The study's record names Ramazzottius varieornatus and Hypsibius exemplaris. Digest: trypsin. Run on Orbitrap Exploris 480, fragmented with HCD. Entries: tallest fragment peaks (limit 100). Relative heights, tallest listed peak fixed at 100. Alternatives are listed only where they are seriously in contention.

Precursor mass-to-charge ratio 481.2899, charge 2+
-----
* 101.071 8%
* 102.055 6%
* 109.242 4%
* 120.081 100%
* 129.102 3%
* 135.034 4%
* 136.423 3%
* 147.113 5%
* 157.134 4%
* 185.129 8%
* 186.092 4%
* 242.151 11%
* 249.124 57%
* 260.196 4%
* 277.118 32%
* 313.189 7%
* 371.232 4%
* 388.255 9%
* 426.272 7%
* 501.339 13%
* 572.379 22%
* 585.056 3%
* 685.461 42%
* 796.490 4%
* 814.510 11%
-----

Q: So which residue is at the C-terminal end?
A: Lysine, written K.

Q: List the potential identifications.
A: FELALQLK [0.99]

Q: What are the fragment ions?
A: 101.071: Imm-Q | 102.055: Imm-E | 120.081: Imm-F | 129.102: y1-H2O | 147.113: y1 | 157.134: internal LA-CO | 185.129: internal LA | 242.151: internal LQ | 249.124: a2 | 260.196: y2 | 277.118: b2 | 313.189: internal ALQ | 371.232: y3-NH3 | 388.255: y3 | 426.272: internal LALQ | 501.339: y4 | 572.379: y5 | 685.461: y6 | 796.490: y7-H2O | 814.510: y7